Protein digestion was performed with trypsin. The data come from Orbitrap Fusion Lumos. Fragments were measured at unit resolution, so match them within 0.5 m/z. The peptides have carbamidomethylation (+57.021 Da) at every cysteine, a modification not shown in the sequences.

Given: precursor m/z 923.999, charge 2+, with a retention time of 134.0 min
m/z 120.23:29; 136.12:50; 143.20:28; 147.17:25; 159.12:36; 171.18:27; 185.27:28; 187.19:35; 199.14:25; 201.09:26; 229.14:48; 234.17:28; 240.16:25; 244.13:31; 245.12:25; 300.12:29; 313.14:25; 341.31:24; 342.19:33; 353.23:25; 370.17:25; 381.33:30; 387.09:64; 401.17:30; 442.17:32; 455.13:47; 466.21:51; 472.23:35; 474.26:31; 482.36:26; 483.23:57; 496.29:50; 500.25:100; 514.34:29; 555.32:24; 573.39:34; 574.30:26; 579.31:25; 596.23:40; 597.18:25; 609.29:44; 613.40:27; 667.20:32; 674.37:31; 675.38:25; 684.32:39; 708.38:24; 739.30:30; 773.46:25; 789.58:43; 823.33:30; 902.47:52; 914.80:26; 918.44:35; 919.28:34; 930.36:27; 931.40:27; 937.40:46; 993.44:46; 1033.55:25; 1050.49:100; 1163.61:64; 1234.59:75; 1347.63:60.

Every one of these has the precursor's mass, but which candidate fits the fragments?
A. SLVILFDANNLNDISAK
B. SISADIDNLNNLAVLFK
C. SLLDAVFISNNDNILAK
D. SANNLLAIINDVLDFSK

Selected: D, SANNLLAIINDVLDFSK.

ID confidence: confident
Annotation: 500.25 = b(5) | 1050.49 = y(9) | 1234.59 = y(11) | 1163.61 = y(10) | 387.09 = b(4) | 1347.63 = y(12) | 483.23 = b(5)-NH3 | 496.29 = y(4) | 937.40 = y(8) | 609.29 = y(5) | 596.23 = b(6)-NH3 | 684.32 = b(7) | 159.12 = b(2) | 472.23 = a(5) | 667.20 = b(7)-NH3 | 674.37 = y(12)(2+) | 381.33 = y(3) | 823.33 = y(7) | 120.23 = Imm-F | 234.17 = y(2) | 613.40 = b(6) | 914.80 = parent-H2O(2+) | 147.17 = y(1) | 1033.55 = y(9)-NH3 | 370.17 = b(4)-NH3 | 708.38 = y(6)